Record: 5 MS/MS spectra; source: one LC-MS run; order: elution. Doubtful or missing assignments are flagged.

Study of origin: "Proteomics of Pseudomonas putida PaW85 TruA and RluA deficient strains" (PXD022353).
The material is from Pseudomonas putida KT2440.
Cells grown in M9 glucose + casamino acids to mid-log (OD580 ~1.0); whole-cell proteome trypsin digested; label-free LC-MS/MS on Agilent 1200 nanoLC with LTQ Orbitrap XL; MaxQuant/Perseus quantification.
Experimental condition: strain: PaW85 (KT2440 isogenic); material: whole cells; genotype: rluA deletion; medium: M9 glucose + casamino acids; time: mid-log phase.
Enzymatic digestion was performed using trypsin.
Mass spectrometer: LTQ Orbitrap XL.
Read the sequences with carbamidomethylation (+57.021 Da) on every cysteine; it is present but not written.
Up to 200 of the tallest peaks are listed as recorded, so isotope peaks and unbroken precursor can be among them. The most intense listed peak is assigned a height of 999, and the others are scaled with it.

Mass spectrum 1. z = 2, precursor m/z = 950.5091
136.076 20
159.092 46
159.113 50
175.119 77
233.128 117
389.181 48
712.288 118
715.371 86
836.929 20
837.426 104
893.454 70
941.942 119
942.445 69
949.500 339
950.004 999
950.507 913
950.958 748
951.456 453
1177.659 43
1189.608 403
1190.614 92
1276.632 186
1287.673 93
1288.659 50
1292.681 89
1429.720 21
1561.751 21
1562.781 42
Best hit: ILGWHDAEFKLAITER as its M+1 isotope 90%
Modifications: none
Source protein: Carbohydrate-selective porin (oprB-I, Q88P34)
Location: 94-109
Taxon: Pseudomonas putida
Neutral mass: 1899.004 Da (M+1 peak)
Assigned peaks: Imm-W (159.092), y(1) (175.119), y(12)++ (715.371), y(14)++ (836.929), y(14)++ isotope (837.426), y(15)++ (893.454), prec++ (950.004), prec++ isotope (950.507), y(10) (1177.659), y(11) (1292.681), y(12) (1429.720)

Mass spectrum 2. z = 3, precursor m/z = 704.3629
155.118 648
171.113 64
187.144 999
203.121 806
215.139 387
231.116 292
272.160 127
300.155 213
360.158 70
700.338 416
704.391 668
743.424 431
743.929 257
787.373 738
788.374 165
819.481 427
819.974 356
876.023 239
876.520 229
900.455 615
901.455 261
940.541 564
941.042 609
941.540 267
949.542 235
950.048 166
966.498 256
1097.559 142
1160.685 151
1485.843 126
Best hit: LSAHGTALSQMILSGFGYTR as its M+1 isotope 90%
Modifications: none
Source protein: tRNA 5-methylaminomethyl-2-thiouridine biosynthesis bifunctional protein MnmC (mnmC, Q88M24)
Location: 307-326
Taxon: Pseudomonas putida
Neutral mass: 2110.067 Da (M+1 peak)
Assigned peaks: b(3) (272.160), y(6) (700.338), y(7) (787.373), y(7) isotope (788.374), y(8) (900.455), y(8) isotope (901.455), b(10) (966.498)

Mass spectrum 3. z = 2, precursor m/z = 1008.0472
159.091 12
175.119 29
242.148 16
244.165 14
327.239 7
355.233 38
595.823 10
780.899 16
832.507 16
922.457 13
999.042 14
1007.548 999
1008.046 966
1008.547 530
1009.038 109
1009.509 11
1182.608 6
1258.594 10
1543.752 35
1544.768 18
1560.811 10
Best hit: AVALVPSGEWGDRVLAAFR as its M+1 isotope 90%
Modifications: none
Source protein: Lipoprotein (PP_1325, Q88N87)
Location: 381-399
Taxon: Pseudomonas putida
Neutral mass: 2014.080 Da (M+1 peak)
Assigned peaks: Imm-W (159.091), y(1) (175.119), b(3) (242.148), a(4) (327.239), b(4) (355.233), y(10)++ (595.823), y(14)++ (780.899), y(7) (832.507), prec++ (1007.548), prec++ isotope (1008.046), prec++ 2nd isotope (1008.547), y(14)-NH3 (1543.752), y(14)-NH3 isotope (1544.768)

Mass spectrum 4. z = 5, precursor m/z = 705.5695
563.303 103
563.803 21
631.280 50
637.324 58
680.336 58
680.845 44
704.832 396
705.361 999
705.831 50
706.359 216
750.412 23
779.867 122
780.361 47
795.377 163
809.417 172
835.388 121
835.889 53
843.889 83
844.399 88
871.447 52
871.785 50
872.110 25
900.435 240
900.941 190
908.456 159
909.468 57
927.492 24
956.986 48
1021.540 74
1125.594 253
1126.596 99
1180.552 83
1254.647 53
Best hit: NSNIMAIAPTATIANITGVSQSIEPTYQNLYVK as its M+1 isotope 55%
Neutral mass: 3522.811 Da (M+1 peak)
Assigned peaks: y(9)++ (563.303), y(9)++ isotope (563.803), b(6) (631.280), y(7) (927.492), y(9) (1125.594), y(9) isotope (1126.596), y(10) (1254.647)

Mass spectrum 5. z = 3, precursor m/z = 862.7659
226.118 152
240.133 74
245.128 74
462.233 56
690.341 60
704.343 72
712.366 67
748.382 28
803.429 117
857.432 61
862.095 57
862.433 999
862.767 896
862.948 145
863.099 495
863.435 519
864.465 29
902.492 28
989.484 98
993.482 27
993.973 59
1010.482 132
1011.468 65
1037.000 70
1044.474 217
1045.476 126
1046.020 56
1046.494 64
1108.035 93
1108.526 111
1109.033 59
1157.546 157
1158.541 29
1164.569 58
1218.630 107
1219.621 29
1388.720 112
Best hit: KEITQFQTTLTHFFDQVMGASR as its M+1 isotope 90%
Modifications: none
Source protein: Adhesin (PP_0765, Q88PT3)
Location: 439-460
Taxon: Pseudomonas putida
Neutral mass: 2585.276 Da (M+1 peak)
Assigned peaks: b(2)-H2O (240.133), y(2)-NH3 (245.128), y(7) (748.382), prec+++ (862.433), prec+++ isotope (862.767), prec+++ 2nd isotope (863.099), prec+++ 3rd isotope (863.435), y(17)++ (993.482), y(9) (1010.482), y(19)++ (1108.035), y(10) (1157.546), y(10) isotope (1158.541), y(20)++ (1164.569)